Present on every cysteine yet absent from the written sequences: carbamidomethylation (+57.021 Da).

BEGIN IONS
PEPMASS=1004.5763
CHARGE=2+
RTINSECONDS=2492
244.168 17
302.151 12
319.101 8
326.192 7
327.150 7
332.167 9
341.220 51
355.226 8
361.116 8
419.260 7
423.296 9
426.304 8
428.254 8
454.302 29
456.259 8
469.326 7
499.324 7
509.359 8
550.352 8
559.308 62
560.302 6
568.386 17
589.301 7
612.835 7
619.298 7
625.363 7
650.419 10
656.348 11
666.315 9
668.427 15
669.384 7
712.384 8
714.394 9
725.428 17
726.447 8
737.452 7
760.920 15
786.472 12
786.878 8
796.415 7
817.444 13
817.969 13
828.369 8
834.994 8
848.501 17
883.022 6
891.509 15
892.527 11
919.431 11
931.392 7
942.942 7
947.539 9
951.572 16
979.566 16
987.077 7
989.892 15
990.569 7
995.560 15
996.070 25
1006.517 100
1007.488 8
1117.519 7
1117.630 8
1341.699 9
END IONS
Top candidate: VQLILTSHSPFLISDLPK (confidence 0.90)
Elemental formula: C94H154N22O26 | Precursor error: -1.2 ppm | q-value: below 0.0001 | Measured neutral mass: 2007.138 Da
Identified fragments: 244.17 [y2], 341.22 [b3], 454.30 [b4], 550.35 [b5-NH3], 559.31 [y5], 650.42 [b6-H2O], 668.43 [b6], 712.38 [y13-H2O++], 725.43 [b13++], 737.45 [b7-H2O], 817.44 [b15-H2O++], 892.53 [b8], 979.57 [b9], 995.56 [precursor-H2O++], 996.07 [precursor-NH3++]

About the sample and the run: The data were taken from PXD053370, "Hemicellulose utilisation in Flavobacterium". The analysed material came from Flavobacterium sp. F52. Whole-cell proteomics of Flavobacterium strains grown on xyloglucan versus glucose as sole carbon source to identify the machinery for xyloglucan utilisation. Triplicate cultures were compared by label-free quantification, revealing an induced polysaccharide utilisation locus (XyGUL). Sample details: strain: DSM2064 (UW101); material: whole cells; medium: minimal A medium with xyloglucan. Proteins were digested with trypsin. Acquisition instrument: Orbitrap Fusion.